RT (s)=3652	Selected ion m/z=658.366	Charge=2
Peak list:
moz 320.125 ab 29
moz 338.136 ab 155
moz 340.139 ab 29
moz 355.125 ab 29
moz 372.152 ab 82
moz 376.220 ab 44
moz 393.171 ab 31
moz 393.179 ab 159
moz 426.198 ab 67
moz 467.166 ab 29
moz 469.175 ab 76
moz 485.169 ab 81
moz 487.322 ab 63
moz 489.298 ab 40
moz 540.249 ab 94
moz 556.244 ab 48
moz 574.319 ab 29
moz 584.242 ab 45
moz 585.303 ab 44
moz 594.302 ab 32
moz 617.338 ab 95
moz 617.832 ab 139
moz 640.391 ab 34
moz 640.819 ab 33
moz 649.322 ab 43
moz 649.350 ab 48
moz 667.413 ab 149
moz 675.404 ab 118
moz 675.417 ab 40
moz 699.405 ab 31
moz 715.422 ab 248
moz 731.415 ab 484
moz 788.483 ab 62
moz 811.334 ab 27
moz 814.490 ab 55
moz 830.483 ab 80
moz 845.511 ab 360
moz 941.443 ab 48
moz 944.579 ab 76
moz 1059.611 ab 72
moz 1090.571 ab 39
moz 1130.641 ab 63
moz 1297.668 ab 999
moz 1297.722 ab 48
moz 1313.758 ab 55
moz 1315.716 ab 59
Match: ANADVGLSVISAAK
Confidence in the match: almost certain, 99%
Not ruled out: none found
Modified residues: none
Monoisotopic mass: 1314.7143 Da
Intensity explained: 20%
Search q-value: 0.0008
From protein: Major tail tube protein (S3_017, A0A3S8G5Y4)
Protein positions: 440-453
Order not shown by the fragments: A1-N2, S8-I10, S11-K14
Fragment matches: 376.220 = y4; 675.404 = y7; 788.483 = y8; 845.511 = y9; 944.579 = y10; 1059.611 = y11; 1130.641 = y12; 372.152 = b4; 355.125 = b4-NH3; 1315.716 = precursor

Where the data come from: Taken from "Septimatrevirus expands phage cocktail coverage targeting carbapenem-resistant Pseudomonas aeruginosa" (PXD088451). Septimatrevirus and Pbunavirus phages were isolated and characterized for host range against carbapenem-resistant Pseudomonas aeruginosa, cytotoxicity and cocktail stability. Proteomics was used to characterize a purified phage preparation (virion proteins); a single run is deposited. Cleavage enzyme: trypsin. The instrument in this experiment was timsTOF HT.